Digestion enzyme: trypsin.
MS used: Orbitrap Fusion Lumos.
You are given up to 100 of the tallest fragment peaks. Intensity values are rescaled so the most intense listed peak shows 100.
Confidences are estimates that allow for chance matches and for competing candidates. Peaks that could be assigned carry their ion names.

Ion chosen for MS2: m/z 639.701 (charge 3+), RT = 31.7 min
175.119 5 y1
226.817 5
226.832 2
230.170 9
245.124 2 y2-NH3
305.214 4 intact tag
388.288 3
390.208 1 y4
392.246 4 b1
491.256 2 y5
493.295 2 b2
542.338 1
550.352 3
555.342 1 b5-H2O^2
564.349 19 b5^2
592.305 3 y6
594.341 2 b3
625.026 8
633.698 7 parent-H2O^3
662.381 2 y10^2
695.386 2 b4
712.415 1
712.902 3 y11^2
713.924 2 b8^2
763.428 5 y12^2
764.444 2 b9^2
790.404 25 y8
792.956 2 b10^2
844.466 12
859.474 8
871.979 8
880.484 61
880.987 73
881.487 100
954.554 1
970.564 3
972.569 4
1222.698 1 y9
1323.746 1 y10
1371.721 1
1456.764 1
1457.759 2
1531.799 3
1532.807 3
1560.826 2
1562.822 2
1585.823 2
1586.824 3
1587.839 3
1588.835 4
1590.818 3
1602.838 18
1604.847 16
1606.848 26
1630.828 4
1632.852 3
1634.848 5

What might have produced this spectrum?
1) [TMTpro]-STTTK[TMTpro]PTTTGASR, probability 0.99

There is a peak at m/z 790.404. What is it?
What appears at m/z 790.404 is y8, namely the last 8 residues (PTTTGASR), charge 1+.